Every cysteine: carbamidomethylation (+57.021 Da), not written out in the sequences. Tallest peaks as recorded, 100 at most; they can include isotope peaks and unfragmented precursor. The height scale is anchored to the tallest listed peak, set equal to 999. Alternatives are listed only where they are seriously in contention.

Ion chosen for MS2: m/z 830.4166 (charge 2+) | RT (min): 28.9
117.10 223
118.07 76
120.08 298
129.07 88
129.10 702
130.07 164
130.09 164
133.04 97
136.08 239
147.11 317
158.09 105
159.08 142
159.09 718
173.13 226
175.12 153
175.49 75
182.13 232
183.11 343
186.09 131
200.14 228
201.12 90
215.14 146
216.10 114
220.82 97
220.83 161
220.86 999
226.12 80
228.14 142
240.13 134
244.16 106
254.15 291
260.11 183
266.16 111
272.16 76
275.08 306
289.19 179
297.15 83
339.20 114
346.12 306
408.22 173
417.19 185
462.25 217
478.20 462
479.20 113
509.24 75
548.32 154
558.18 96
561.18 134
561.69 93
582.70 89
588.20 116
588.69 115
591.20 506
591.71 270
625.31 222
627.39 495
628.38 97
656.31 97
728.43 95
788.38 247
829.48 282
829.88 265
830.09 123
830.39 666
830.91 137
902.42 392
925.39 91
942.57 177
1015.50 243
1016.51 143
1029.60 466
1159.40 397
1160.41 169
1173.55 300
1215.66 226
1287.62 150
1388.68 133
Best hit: ASITNSAINYYDTVK
Assignment confidence: secure
Mods: none; Calculated mass: 1658.8152 Da; Precursor error: +2.1 ppm; Share of listed intensity explained: 23%; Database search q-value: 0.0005; Source protein: Ring-infected erythrocyte surface antigen (PF3D7_0102200, Q8I0U6); Location: 381-395; Taxon: Plasmodium falciparum; Measured neutral mass: 1658.819 Da; Order not shown by the fragments: A1-S2, S6-A7, D12-V14
Annotation:
129.10 y1-18
130.09 y1-17
136.08 imm. Y
147.11 y1
159.08 b2
244.16 a3
254.15 b3-18
272.16 b3
462.25 y4
625.31 y5
788.38 y6
902.42 y7
1015.50 y8
1173.55 y10
1287.62 y11
1388.68 y12

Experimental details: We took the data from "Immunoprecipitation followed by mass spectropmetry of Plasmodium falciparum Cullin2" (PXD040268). Organism of origin: Plasmodium falciparum 3D7. The study identifies interaction partners of Plasmodium falciparum Cullin-2 by anti-HA immunoprecipitation and mass spectrometry. Parasites expressing HA-tagged Cullin-2 (cDDHA knock-in, kept on trimethoprim) were compared with wild-type parasite control immunoprecipitates in three experiments. Sample details: material: asexual blood-stage parasites (saponin-isolated); genotype: PfCullin-2-cDDHA knock-in (HA-tagged); treatment: bait PfCullin-2-HA; extract: anti-HA immunoprecipitate. Protease used: trypsin. How were the spectra acquired? On Q Exactive HF, using HCD.